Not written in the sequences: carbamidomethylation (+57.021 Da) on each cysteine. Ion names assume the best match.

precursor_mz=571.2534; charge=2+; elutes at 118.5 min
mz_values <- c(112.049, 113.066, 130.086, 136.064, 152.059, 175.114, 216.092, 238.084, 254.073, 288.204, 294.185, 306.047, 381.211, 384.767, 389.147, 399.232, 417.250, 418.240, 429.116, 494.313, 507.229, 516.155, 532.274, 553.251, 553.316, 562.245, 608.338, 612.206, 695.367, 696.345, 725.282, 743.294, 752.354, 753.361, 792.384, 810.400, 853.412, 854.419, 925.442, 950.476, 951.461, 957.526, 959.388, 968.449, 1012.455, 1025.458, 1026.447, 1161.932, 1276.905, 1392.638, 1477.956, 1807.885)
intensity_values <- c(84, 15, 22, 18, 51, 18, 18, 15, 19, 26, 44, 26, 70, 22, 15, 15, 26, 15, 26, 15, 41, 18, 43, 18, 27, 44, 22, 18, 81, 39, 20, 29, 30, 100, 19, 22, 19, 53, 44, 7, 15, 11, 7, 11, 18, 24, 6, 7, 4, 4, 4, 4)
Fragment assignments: 130.086 = y1-NH3 | 294.185 = y2 | 381.211 = y3 | 516.155 = b5-H2O | 562.245 = precursor-H2O(2+) | 608.338 = y5 | 695.367 = y6 | 743.294 = b7-H2O | 792.384 = y7-H2O | 810.400 = y7 | 925.442 = y8 | 1012.455 = y9
Possible identities:
- ESDDSNLSFK	99%
Monoisotopic mass: 1140.4935 Da
Precursor mass error: -1.1 ppm
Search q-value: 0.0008
Measured neutral mass: 1140.492 Da

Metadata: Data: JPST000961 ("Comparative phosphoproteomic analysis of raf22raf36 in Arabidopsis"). Organism(s): Arabidopsis thaliana. The study examines how the Raf-like kinases Raf36 and Raf22, which act downstream of SnRK2 kinases, shape abscisic acid (ABA) signalling in Arabidopsis. Phosphoproteomes of wild-type and raf22raf36-1 double mutant plants were compared to find proteins phosphorylated downstream of these kinases. Digestion protease: trypsin. The measurements were made on TripleTOF 5600.